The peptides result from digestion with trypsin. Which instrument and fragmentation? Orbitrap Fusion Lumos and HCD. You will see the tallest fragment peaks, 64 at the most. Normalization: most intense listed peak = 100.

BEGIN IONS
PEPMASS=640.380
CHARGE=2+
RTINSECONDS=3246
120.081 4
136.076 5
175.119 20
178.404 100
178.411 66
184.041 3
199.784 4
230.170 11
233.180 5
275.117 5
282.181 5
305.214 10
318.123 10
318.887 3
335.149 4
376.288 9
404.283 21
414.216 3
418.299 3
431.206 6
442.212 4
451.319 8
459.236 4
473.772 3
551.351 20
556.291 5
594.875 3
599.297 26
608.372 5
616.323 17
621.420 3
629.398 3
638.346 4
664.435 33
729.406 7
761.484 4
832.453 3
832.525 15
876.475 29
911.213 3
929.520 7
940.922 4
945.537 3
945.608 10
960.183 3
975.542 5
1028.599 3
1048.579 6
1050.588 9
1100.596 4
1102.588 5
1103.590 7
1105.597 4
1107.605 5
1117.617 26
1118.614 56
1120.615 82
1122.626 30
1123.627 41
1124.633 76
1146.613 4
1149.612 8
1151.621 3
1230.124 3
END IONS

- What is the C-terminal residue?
  Arginine [R].

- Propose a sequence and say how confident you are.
  [TMTpro]-VFLPALC[Carbamidomethyl]R
Reliability: confident
Not ruled out: none close

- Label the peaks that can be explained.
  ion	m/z
y1 +R	175.119
y2 +C[Carbamidomethyl]	335.149
y5 +PAL	616.323
y6 +L	729.406
y7 +F	876.475
b1 +[TMTpro]-V	404.283
b2 +F	551.351
b3 +L	664.435
b4 +P	761.484
b5 +A	832.525
b6 +L	945.608
y2-NH3	318.123
y3-NH3	431.206
y5-NH3	599.297
a1	376.288
internal-LPA	282.181
internal-PALC[Carbamidomethyl]	442.212
imm. F	120.081
tag ion	305.214

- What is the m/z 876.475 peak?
  m/z 876.475 is identified as y7, representing the last 7 residues (FLPALCR), charge 1+.